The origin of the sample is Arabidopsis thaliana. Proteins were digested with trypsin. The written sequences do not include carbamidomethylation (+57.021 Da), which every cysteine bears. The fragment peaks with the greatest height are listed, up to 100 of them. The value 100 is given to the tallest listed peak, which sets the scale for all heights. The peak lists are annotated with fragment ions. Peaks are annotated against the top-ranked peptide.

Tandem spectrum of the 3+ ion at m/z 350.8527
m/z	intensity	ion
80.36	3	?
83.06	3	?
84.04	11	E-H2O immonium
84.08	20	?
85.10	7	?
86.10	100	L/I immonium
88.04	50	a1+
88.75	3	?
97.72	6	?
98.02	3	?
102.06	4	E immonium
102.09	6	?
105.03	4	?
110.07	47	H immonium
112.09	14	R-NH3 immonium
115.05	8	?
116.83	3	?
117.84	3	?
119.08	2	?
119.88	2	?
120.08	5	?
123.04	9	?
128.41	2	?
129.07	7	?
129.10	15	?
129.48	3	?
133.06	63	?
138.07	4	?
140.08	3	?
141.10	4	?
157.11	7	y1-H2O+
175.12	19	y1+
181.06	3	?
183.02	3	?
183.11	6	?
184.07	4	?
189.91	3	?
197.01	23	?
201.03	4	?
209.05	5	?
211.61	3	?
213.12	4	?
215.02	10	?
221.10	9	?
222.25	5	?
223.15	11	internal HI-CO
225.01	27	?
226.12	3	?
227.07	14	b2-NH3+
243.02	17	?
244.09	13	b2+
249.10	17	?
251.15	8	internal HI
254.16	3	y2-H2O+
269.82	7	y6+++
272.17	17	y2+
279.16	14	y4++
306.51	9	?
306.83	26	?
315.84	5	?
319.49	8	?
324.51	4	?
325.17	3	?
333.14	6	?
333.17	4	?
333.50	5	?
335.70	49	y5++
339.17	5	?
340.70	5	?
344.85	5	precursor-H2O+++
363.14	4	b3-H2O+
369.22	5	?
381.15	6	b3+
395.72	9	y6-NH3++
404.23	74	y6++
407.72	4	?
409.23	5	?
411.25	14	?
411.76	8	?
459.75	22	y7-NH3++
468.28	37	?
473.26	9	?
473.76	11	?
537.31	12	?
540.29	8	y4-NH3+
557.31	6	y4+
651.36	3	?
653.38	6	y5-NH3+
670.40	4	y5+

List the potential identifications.
DQHIERPR
Probability correct: 99%